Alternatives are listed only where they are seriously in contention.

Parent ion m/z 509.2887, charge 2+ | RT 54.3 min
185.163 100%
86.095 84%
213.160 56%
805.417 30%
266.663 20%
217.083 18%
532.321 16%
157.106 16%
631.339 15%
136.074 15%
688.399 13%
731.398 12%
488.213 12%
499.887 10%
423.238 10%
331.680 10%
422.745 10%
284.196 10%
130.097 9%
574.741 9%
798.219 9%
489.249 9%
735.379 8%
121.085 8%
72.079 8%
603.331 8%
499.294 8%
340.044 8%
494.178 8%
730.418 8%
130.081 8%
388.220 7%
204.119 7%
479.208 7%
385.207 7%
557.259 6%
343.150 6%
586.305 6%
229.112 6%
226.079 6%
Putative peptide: LVASDPIFR
ID confidence: 85%
Competing matches: other (confidence 15%)
Elemental formula: C47H76N12O13 | Calculated mass: 1016.5655 Da | Error: -2.6 ppm | Cleavages seen: 3 of 8 | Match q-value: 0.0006 | From protein: Acyl-coenzyme A oxidase (L484_024072, W9RQ03) | Neutral mass: 1016.563 Da | Order not fixed by the main ion series: L1-V2, S4-D5, P6-R9
Fragment assignments:
185.163 100% (a2)
86.095 84% (imm L/I)
213.160 56% (b2)
805.417 30% (y7)
266.663 20% (y4^2)
217.083 18% (n/a)
532.321 16% (y4)
157.106 16% (y1-H2O)
631.339 15% (n/a)
136.074 15% (n/a)
688.399 13% (n/a)
731.398 12% (n/a)
488.213 12% (n/a)
499.887 10% (n/a)
423.238 10% (n/a)
331.680 10% (n/a)
422.745 10% (n/a)
284.196 10% (b3)
130.097 9% (n/a)
574.741 9% (n/a)
798.219 9% (n/a)
489.249 9% (n/a)
735.379 8% (n/a)
121.085 8% (n/a)
72.079 8% (imm V)
603.331 8% (n/a)
499.294 8% (n/a)
340.044 8% (n/a)
494.178 8% (n/a)
730.418 8% (n/a)
130.081 8% (n/a)
388.220 7% (n/a)
204.119 7% (n/a)
479.208 7% (n/a)
385.207 7% (n/a)
557.259 6% (n/a)
343.150 6% (n/a)
586.305 6% (n/a)
229.112 6% (n/a)
226.079 6% (n/a)

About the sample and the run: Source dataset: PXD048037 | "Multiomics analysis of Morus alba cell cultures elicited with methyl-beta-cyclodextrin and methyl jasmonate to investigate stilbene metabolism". Source species: Morus alba. Conditions of this sample: material: suspension culture cells; extract: total protein, phenol extraction, tryptic digest. The peptides come from proteins digested with trypsin. Spectra from 6550 iFunnel Q-TOF LC/MS, fragmentation method CID.